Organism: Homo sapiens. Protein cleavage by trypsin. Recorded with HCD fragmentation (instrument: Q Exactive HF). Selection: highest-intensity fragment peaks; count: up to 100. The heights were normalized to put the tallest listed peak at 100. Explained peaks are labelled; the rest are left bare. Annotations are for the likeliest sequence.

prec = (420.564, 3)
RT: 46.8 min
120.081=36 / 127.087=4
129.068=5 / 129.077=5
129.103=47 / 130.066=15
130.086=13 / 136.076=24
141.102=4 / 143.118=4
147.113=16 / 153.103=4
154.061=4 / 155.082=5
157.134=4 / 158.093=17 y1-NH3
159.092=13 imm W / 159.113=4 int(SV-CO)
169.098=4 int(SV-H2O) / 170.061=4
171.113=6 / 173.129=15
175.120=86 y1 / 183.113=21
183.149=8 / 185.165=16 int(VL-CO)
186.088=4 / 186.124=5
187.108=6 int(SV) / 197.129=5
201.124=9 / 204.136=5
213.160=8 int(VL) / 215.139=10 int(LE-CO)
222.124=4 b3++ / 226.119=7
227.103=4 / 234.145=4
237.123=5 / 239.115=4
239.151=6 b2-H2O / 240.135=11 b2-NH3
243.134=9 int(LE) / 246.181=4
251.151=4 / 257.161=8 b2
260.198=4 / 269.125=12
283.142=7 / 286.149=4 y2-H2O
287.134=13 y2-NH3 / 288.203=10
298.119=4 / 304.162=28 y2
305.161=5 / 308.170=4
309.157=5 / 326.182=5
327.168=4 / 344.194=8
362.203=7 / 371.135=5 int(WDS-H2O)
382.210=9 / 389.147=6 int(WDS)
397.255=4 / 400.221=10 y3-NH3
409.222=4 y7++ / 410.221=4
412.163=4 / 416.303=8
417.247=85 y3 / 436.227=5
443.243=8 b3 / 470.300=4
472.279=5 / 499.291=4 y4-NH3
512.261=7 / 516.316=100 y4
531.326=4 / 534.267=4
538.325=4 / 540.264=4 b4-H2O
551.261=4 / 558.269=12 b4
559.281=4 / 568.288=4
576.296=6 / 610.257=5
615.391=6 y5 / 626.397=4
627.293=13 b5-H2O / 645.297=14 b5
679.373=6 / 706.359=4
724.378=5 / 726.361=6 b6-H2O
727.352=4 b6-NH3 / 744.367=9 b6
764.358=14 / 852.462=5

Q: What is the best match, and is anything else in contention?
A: KQWDSVVLER
Match confidence: almost certain